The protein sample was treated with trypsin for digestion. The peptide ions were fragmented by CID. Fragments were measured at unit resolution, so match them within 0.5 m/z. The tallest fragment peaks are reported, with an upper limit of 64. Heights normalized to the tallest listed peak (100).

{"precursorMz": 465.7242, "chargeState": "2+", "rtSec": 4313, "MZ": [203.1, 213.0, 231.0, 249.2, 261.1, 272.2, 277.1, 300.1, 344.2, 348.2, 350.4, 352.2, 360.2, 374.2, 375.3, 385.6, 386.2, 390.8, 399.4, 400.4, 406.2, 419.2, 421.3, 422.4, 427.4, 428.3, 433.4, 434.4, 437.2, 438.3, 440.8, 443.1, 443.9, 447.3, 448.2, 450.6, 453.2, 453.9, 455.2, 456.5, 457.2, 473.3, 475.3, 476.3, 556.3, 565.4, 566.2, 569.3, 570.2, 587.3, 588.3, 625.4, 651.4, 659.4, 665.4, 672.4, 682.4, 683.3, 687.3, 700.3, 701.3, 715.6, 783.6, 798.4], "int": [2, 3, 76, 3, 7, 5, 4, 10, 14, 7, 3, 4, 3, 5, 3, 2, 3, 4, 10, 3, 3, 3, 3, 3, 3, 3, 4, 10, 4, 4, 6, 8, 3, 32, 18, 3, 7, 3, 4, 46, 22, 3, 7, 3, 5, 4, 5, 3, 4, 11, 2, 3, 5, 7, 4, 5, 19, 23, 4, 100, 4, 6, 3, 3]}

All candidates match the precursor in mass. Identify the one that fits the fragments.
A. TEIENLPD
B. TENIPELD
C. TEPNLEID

A
The matched b and y ions number 5 for A, 3 for B and 2 for C.

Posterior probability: 90%
Identified fragments:
ion	m/z
a2	203.1
y2 or b2	231.0
y3 or b3	344.2
b4-H2O	455.2
precursor-H2O^2	456.5
b4	473.3
y5 or b5	587.3
b6-H2O or y6-H2O	682.4
b6-NH3 or y6-NH3	683.3
y6	700.3
y6 13C	701.3